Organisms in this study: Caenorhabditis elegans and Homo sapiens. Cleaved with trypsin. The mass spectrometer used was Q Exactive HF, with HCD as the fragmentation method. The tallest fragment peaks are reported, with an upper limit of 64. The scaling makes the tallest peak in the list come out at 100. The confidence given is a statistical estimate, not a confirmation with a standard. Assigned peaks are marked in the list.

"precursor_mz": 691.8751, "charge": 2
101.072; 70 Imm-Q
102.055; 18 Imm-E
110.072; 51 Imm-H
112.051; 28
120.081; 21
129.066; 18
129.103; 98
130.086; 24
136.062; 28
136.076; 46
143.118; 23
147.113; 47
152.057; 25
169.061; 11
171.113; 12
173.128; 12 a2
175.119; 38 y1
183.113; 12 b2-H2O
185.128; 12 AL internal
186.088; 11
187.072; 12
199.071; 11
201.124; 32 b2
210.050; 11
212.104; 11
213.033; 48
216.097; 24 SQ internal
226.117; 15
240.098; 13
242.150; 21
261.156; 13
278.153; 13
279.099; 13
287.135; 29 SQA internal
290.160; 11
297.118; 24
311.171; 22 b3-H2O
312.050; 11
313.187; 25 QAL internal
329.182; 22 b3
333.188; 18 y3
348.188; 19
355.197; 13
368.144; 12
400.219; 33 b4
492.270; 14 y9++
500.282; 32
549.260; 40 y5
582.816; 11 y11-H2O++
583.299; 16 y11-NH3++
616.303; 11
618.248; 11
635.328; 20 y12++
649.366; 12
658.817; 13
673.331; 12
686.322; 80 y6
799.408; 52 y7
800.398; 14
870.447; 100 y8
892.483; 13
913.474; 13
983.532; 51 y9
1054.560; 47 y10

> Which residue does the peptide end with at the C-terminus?
R, arginine.

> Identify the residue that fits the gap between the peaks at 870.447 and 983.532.
Gap: 113.085 | Match: leucine or isoleucine (L/I) | Residue mass: 113.084

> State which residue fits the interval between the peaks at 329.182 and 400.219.
That is a gap of 71.037, so it matches alanine (A) (residue mass 71.037).

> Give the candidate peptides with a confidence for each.
LSQALALHSESAR
P(correct): 0.99

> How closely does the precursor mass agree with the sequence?
Against the calculated m/z of 691.8730, the error is +3.1 ppm.

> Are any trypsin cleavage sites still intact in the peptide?
None were missed.